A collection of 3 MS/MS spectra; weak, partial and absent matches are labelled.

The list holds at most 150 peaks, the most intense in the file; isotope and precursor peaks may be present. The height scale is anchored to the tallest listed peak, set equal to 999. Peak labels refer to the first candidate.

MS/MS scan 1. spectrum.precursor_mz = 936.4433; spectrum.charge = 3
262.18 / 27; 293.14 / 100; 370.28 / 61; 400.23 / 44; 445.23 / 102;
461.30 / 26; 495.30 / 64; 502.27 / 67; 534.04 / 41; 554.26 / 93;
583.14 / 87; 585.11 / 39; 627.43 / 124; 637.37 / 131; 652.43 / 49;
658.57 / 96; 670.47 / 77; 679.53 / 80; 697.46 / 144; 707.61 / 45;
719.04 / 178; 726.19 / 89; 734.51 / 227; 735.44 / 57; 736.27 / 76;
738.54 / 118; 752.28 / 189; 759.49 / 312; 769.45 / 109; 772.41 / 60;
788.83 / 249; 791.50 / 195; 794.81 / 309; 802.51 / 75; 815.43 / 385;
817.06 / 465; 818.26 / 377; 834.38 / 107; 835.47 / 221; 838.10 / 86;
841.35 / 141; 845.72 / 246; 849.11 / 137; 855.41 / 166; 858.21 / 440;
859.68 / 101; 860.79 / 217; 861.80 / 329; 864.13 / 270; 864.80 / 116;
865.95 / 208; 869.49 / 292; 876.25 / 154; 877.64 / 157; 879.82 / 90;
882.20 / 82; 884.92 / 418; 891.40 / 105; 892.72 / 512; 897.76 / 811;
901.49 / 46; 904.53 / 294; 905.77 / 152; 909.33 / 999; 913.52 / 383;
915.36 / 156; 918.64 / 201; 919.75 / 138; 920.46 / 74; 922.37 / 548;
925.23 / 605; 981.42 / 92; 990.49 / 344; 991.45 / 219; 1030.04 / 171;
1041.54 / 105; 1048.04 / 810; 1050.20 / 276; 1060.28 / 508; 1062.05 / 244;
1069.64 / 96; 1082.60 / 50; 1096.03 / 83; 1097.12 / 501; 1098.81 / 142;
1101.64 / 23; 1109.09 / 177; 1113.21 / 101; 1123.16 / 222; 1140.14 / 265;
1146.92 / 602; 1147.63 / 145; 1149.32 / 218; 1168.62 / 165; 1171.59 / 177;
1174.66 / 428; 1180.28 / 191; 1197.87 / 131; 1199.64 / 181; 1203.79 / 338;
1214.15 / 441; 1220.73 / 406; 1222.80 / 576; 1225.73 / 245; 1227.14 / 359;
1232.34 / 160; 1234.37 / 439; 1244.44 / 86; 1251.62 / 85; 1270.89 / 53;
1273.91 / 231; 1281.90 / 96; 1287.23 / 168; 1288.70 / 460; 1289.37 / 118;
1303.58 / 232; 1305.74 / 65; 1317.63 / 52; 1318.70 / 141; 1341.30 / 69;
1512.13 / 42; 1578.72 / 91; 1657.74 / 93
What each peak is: y8+ = 990.49; y13++ = 734.51; y20++ = 1098.81; y23++ = 1214.15; b6++ = 262.18; b10+ = 925.23; b14++ = 670.47; b19++ = 909.33; b24++ = 1174.66; y7-H2O+ = 915.36; y8+ iso1 = 991.45
Call: LPPASGSNSNAKNTSSSTDGDIMDQRR picked at isotope +1
Confidence: 35%
Runners-up: none of these 65%

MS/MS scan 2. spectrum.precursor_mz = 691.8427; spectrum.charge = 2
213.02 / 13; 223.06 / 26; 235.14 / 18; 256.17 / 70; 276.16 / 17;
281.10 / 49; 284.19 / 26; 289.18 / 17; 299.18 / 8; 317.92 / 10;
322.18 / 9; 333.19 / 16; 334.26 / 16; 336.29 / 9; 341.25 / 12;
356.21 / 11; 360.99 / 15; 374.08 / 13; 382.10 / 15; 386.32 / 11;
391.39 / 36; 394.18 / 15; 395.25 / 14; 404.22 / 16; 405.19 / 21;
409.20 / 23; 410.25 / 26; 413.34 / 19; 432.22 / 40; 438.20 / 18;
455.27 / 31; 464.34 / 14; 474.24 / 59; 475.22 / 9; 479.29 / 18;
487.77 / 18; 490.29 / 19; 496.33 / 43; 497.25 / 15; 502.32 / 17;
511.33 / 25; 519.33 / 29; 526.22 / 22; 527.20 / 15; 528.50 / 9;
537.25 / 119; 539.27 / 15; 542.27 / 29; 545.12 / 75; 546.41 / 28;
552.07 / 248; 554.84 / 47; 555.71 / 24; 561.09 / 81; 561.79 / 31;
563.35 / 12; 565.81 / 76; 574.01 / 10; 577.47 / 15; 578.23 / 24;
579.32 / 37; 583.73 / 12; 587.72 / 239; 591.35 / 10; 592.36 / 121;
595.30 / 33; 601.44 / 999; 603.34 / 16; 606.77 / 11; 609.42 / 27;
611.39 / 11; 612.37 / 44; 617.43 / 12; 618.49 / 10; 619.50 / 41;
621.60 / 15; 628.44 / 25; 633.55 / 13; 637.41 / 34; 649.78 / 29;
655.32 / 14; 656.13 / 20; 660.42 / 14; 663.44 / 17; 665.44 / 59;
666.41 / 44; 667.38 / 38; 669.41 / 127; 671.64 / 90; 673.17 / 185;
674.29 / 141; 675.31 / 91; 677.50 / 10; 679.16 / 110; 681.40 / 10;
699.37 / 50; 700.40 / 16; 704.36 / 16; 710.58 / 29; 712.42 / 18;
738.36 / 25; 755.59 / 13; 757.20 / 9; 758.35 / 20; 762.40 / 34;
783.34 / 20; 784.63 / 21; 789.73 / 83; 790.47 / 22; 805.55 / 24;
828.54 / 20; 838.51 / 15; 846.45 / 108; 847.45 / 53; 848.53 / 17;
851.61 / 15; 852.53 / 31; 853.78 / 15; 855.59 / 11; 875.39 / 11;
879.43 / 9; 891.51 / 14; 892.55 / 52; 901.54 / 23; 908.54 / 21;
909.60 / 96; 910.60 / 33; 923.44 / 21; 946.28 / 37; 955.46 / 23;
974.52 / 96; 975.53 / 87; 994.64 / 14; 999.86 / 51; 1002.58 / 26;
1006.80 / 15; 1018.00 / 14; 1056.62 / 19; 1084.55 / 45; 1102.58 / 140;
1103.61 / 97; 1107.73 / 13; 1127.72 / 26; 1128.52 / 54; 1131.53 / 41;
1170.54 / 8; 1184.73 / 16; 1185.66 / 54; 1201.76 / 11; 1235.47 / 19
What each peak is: y2+ = 281.10; y3+ = 409.20; y4+ = 537.25; y7+ = 852.53; y8+ = 909.60; b3+ = 256.17; b5+ = 474.24; b7+ = 628.44; b8+ = 699.37; b9+ = 846.45; b10+ = 974.52; b11+ = 1102.58; y4-H2O+ = 519.33; y6-NH3+ = 738.36; b11-H2O+ = 1084.55; b5+ iso1 = 475.22; b8+ iso1 = 700.40; b9+ iso1 = 847.45; y8+ iso1 = 910.60; b11+ iso1 = 1103.61
Call: ALAAM(ox)GPAFQQVY
Confidence: 90%
Mass error: +0.6 ppm
Backbone bonds with an ion: 8 of 12
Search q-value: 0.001
Residues whose order the peaks leave open: A1-A3, A4-M5, V12-Y13

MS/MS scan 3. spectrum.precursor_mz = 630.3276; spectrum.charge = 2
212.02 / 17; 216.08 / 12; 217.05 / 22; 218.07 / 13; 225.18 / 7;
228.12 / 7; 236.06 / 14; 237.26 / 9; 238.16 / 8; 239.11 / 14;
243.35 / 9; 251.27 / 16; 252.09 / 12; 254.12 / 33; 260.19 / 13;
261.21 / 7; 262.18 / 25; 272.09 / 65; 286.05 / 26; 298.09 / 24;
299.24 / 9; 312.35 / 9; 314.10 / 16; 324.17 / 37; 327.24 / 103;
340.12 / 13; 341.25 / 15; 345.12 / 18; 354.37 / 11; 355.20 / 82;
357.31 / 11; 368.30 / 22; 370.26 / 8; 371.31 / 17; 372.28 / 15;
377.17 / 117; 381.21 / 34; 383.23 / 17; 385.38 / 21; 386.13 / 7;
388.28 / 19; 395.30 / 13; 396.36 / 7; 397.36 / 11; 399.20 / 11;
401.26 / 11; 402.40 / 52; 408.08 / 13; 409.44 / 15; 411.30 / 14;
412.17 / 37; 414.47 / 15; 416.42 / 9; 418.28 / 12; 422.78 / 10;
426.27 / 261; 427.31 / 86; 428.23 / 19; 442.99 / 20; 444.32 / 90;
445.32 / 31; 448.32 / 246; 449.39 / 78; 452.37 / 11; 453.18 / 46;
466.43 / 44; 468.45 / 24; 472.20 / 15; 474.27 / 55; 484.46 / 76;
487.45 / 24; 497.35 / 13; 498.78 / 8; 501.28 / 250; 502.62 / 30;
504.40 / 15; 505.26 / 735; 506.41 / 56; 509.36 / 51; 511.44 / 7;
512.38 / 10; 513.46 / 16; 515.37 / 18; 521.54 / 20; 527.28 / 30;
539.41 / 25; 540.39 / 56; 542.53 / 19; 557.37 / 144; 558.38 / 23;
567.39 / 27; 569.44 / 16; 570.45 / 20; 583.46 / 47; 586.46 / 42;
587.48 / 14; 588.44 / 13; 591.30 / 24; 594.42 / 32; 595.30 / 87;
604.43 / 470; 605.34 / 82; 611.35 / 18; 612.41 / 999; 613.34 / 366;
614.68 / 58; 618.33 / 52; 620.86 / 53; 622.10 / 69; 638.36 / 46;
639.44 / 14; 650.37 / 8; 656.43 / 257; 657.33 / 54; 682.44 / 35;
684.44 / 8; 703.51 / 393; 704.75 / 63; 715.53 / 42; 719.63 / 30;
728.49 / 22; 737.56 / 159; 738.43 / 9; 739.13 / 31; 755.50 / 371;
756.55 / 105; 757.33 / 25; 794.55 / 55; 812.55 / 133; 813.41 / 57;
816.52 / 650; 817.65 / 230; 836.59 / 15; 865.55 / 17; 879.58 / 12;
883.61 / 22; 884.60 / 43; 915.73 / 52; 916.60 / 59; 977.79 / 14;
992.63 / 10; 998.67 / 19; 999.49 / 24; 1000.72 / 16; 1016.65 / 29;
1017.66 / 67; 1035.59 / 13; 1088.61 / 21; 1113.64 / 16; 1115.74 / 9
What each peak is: y4+ = 505.26; y5+ = 604.43; y6+ = 703.51; y7+ = 816.52; y9+ = 1016.65; b5+ = 444.32; b6+ = 557.37; b7+ = 656.43; b8+ = 755.50; b4-H2O+ = 327.24; b5-H2O+ = 426.27; b6-H2O+ = 539.41; b7-H2O+ = 638.36; b8-H2O+ = 737.56; b5-H2O+ iso1 = 427.31; b5+ iso1 = 445.32; y4+ iso1 = 506.41; b6+ iso1 = 558.38; y5+ iso1 = 605.34; b7-H2O+ iso1 = 639.44; b7+ iso1 = 657.33; b8-H2O+ iso1 = 738.43; b8+ iso1 = 756.55; y7+ iso1 = 817.65
Call: GDATVLVVNDKE
Confidence: 99%
Mass error: +0.1 ppm
Backbone bonds with an ion: 5 of 11
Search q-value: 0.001
Residues whose order the peaks leave open: G1-A3, T4-V5, N9-E12

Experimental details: Digestion protease: trypsin. Precursors were fragmented using CID. Fragment tolerance: 0.5 m/z.